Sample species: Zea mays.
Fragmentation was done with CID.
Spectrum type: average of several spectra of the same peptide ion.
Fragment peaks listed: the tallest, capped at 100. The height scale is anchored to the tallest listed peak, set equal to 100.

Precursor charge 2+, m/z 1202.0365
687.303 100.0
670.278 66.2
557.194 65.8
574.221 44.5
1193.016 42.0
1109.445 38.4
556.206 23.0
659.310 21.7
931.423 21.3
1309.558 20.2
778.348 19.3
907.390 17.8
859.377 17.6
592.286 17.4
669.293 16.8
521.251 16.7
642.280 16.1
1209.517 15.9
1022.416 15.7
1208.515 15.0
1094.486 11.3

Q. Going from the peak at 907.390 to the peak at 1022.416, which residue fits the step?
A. That is a gap of 115.026, so it matches aspartate (D) (residue mass 115.027).

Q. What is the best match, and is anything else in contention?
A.
1. QC(cam)LGDLPFYTVSDEGEATDSAK - very strong, 99%

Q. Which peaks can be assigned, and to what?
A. 521.251 y5 | 592.286 y6 | 778.348 y8 | 907.390 y9 | 1022.416 y10 | 1109.445 y11 | 1208.515 y12 | 1309.558 y13 | 574.221 b5 | 687.303 b6 | 931.423 b8 | 1094.486 b9 | 556.206 b5-H2O | 557.194 b5-NH3 | 669.293 b6-H2O | 670.278 b6-NH3 | 659.310 a6 | 1193.016 precursor-H2O(2+) | 1209.517 y12 iso1